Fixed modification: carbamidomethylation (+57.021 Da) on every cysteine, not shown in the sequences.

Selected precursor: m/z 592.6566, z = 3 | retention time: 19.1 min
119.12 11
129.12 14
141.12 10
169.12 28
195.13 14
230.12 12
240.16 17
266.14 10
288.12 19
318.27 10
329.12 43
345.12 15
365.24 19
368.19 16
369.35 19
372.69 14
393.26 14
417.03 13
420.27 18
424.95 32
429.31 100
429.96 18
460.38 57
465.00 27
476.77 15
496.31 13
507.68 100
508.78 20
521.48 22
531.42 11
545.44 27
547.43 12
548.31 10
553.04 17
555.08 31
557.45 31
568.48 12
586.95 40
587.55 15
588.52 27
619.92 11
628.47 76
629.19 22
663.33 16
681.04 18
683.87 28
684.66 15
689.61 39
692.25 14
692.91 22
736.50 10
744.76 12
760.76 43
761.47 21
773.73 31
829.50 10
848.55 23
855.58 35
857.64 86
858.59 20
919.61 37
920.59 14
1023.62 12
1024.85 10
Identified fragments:
  424.95 b(9)++
  429.31 y(8)++
  460.38 y(4)
  465.00 y(9)++
  521.48 b(5)
  557.45 y(11)++
  586.95 parent-H2O+++
  588.52 y(5)
  628.47 y(13)++
  689.61 y(6)
  760.76 y(7) or y(15)++
  848.55 b(9)
  857.64 y(8)
  858.59 y(8) iso1
  919.61 b(10)
  920.59 b(10) iso1
Proposed peptide: AAIHQAAGQAPATKGDRL
Assignment confidence: 0.99
Modifications: none | Molecular formula: C75H126N26O24 | Theoretical neutral mass: 1774.9438 Da | Mass error: +2.3 ppm | Bond coverage: 7 of 17 | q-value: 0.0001 | Order not shown by the fragments: A1-Q5, G8-Q9, P11-A12, G15-L18

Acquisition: The sample analysed here came from Methylorubrum extorquens PA1. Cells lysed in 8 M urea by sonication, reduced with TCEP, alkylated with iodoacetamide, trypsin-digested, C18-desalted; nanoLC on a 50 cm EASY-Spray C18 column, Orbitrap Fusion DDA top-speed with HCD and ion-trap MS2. Conditions of this sample: strain: PA1; material: bacterial cells. Proteolytic enzyme: trypsin. The spectra come from Orbitrap Fusion, and fragmentation was by HCD. Fragments were measured at unit resolution, so match them within 0.5 m/z.